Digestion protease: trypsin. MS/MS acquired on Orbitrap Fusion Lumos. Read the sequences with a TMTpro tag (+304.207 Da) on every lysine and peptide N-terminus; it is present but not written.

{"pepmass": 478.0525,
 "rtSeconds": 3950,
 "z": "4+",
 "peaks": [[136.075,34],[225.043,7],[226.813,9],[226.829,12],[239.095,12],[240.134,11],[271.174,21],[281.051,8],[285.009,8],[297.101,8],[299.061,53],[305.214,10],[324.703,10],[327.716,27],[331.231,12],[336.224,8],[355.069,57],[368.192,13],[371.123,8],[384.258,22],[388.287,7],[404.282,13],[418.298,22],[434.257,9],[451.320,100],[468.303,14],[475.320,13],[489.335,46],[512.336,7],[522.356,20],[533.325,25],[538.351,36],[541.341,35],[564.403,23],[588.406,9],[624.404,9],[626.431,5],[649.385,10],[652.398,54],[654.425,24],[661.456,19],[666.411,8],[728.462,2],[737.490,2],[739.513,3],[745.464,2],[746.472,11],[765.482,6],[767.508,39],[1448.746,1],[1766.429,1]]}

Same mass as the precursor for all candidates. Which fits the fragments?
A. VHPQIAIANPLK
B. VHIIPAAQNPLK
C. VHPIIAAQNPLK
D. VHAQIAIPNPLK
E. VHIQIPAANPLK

Select B (VHIIPAAQNPLK). Compare the matched b and y ions: 7 for A, 12 for B, 8 for C, 7 for D and 9 for E.

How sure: 0.99
Peak labels: 240.134 = internal PAA | 271.174 = b2++ | 305.214 = tag ion | 327.716 = b3++ | 331.231 = y3++ | 368.192 = internal PAAQ | 384.258 = b4++ | 404.282 = b1 | 451.320 = y1 | 468.303 = b6++ | 541.341 = b2 | 564.403 = y2 | 626.431 = a3 | 654.425 = b3 | 661.456 = y3 | 739.513 = a4 | 767.508 = b4